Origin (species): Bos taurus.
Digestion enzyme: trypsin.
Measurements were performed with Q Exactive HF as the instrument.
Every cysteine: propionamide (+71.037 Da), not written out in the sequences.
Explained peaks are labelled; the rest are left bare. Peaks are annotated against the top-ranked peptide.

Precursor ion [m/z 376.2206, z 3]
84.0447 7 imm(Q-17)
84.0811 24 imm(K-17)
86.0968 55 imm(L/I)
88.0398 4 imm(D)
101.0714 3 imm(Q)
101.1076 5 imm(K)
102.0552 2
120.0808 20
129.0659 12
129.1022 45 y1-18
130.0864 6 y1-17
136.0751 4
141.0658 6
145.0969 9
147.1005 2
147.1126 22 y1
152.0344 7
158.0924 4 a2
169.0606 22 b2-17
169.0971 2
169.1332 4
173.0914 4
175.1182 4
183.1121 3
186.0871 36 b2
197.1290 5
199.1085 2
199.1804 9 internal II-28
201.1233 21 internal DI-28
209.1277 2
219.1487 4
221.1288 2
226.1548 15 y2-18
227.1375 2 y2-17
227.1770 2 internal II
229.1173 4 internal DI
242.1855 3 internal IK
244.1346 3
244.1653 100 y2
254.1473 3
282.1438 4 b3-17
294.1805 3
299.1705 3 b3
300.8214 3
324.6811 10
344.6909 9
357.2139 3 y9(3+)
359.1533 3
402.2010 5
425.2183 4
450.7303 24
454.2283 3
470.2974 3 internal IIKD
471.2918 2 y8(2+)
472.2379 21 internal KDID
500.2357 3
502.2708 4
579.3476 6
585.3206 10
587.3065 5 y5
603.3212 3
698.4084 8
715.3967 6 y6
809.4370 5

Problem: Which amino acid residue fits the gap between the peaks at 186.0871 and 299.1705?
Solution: Difference 113.0834, in line with leucine or isoleucine (L/I) (residue mass 113.0841).

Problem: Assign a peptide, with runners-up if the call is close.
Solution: GQIIKDIDPK (confidence 0.99)